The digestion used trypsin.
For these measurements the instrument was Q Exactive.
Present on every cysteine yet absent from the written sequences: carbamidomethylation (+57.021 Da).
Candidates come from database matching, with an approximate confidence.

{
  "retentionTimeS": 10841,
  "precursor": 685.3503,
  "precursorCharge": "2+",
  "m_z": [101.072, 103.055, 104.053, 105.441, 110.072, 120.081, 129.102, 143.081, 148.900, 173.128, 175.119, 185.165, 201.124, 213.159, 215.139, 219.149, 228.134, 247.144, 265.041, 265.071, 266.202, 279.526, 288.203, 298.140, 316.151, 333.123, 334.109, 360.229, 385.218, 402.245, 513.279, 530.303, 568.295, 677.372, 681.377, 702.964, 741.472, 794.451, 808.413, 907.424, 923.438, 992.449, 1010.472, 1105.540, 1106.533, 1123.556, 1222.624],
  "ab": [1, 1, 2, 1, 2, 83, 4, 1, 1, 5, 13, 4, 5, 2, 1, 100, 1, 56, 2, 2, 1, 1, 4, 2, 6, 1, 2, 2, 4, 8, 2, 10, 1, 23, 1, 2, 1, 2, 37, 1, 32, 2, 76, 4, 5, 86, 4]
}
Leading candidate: FVLSDMFQNLR
Match probability: 99%
Modifications: none
Mass error: +0.0 ppm
Intensity explained: 95%
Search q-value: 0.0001
Precursor neutral mass: 1368.686 Da
Explained peaks:
175.119	y1 +R
288.203	y2 +L
402.245	y3 +N
530.303	y4 +Q
677.372	y5 +F
808.413	y6 +M
923.438	y7 +D
1010.472	y8 +S
1123.556	y9 +L
1222.624	y10 +V
247.144	b2 +FV
360.229	b3 +L
385.218	y3-NH3
513.279	y4-NH3
1105.540	y9-H2O
1106.533	y9-NH3
219.149	a2
173.128	LS-CO internal
185.165	VL-CO internal
201.124	LS internal
213.159	VL internal
228.134	NL internal
298.140	LSD-H2O internal
316.151	LSD internal
334.109	SDM internal
101.072	Imm-Q
104.053	Imm-M
120.081	Imm-F